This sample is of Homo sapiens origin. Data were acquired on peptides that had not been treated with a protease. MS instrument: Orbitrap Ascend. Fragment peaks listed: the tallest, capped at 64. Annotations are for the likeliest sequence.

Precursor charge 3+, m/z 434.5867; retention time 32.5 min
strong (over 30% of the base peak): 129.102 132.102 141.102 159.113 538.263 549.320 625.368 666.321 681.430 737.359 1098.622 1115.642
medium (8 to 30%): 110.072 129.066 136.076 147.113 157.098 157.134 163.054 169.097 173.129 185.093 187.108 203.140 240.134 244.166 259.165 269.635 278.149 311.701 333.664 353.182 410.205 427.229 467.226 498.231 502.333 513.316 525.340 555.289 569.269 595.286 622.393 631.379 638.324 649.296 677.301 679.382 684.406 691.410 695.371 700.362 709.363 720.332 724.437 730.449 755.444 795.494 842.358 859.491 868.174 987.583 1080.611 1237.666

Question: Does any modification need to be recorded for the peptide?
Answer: No.

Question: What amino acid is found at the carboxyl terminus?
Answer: K, lysine.

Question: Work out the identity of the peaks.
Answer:
y(1)-H2O: 129.102
y(1): 147.113
a(2): 159.113
b(2)-H2O: 169.097
b(2): 187.108
y(4): 502.333
y(9)-H2O²⁺: 549.320
y(5): 631.379
y(6): 730.449
y(7): 859.491
y(8): 987.583
y(9)-NH3: 1098.622
y(9): 1115.642

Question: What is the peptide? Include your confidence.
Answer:
1. SVQKEVEKNLK | 99%
Probably mixed in: APPSGQQAL/2 at m/z 434.73, with y(1) 132.102, y(2) 203.140, b(4) 353.182, b(5) 410.205, b(6) 538.263, b(7) 666.321, y(7) 700.362, b(8) 737.359